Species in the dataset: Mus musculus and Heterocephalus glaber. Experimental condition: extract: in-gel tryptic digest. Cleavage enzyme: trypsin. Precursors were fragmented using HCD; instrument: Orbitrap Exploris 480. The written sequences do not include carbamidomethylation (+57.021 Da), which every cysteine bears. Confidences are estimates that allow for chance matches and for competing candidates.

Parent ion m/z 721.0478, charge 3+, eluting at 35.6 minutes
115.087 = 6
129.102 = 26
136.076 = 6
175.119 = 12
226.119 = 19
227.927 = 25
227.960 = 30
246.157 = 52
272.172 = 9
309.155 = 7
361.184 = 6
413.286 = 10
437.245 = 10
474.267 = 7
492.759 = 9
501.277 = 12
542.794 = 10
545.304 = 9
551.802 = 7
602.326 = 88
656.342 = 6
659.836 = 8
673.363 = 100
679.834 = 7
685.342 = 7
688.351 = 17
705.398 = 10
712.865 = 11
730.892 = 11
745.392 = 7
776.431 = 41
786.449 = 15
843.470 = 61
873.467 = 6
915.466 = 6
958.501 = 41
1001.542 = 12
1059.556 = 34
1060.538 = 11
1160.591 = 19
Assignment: KGVKYEAPQTTDGLAGALDAR
Certainty: secure
Modified residues: none; Formula: C93H153N27O32; Error: +1.9 ppm; Intensity explained: 79%; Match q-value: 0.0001; Protein: Target of Myb1 membrane trafficking protein (Tom1, O88746); Residues: 382-402; Stretches of unproven order: K1-K4, Y5-E6
Peak assignments:
115.087 = 6 (?)
129.102 = 26 (?)
136.076 = 6 (Imm-Y)
175.119 = 12 (y1)
226.119 = 19 (int(PQ))
227.927 = 25 (?)
227.960 = 30 (?)
246.157 = 52 (y2)
272.172 = 9 (?)
309.155 = 7 (?)
361.184 = 6 (y3)
413.286 = 10 (b4)
437.245 = 10 (b8^2+)
474.267 = 7 (y4)
492.759 = 9 (b9-NH3^2+)
501.277 = 12 (b9^2+)
542.794 = 10 (b10-H2O^2+)
545.304 = 9 (y5)
551.802 = 7 (b10^2+)
602.326 = 88 (y6)
656.342 = 6 (y7-NH3)
659.836 = 8 (b12^2+)
673.363 = 100 (y7)
679.834 = 7 (b13-NH3^2+)
685.342 = 7 (?)
688.351 = 17 (b13^2+)
705.398 = 10 (b6)
712.865 = 11 (?)
730.892 = 11 (?)
745.392 = 7 (?)
776.431 = 41 (b7)
786.449 = 15 (y8)
843.470 = 61 (y9)
873.467 = 6 (?)
915.466 = 6 (?)
958.501 = 41 (y10)
1001.542 = 12 (b9)
1059.556 = 34 (y11)
1060.538 = 11 (?)
1160.591 = 19 (y12)